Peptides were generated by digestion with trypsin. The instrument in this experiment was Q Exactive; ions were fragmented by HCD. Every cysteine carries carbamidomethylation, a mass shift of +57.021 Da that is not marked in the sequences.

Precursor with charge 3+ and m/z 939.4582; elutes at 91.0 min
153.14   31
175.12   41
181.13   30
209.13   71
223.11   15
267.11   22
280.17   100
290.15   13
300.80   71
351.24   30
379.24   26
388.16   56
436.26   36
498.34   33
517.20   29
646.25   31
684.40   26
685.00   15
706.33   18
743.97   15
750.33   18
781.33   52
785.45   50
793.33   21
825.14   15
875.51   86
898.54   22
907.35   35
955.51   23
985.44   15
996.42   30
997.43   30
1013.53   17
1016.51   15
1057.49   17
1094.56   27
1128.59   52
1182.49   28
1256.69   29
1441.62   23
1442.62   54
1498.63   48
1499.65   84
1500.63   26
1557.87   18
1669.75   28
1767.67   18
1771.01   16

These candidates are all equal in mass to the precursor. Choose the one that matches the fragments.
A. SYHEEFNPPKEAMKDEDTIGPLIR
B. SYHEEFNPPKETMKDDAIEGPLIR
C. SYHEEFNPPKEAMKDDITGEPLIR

C

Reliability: almost certain, 99%
Assigned peaks: y1 (175.12), y4 (498.34), y6 (684.40), y7 (785.45), y8 (898.54), y10 (1128.59), y11 (1256.69), y17^2+ (955.51), b3 (388.16), b4 (517.20), b5 (646.25), b6 (793.33), b7 (907.35), a2 (223.11)